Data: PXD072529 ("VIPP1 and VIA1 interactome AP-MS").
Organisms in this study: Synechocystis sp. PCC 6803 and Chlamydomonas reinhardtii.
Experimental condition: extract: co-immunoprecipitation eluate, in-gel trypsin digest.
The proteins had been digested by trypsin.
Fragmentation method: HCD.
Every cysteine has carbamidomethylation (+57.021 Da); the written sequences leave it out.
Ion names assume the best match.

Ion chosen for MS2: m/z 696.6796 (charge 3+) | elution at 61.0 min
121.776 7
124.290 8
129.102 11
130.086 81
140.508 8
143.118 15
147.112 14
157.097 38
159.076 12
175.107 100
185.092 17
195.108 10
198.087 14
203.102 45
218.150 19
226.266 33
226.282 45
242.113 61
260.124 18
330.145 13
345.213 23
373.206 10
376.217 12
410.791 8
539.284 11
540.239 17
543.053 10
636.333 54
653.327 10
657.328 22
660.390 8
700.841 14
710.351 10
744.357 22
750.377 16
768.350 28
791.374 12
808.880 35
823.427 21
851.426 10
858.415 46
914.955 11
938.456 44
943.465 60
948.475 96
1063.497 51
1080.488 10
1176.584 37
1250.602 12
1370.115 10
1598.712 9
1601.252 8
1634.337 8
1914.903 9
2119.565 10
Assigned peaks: 147.112 = y_1 +K, 218.150 = y_2 +A, 376.217 = y_4 +SA, 539.284 = y_5 +Y, 636.333 = y_6 +P, 750.377 = y_7 +N, 851.426 = y_8 +T, 948.475 = y_9 +P, 1063.497 = y_10 +D, 1176.584 = y_11 +L, 657.328 = y_12++ +H, 700.841 = y_13++ +S, 744.357 = y_14++ +S, 808.880 = y_15++ +E, 858.415 = y_16++ +V, 914.955 = y_17++ +L, 943.465 = y_18++ +G, 203.102 = b_2 +TT, 260.124 = b_3 +G, 373.206 = b_4 +L, 129.102 = y_1-H2O, 130.086 = y_1-NH3, 185.092 = b_2-H2O, 242.113 = b_3-H2O, 175.107 = a_2, 345.213 = a_4, 159.076 = int(TG)
Plausible peptides: {"TTGLVESSHLDPTNPYSAAK": "99%"}
Calculated mass: 2087.0171 Da
Error: -0.1 ppm
Explained intensity: 68%
Backbone bonds with an ion: 17 of 19
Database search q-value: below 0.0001
Protein match: NAD(P)-binding domain-containing protein (CHLRE_02g083800v5, A0A2K3E0N9)
Organism: Chlamydomonas reinhardtii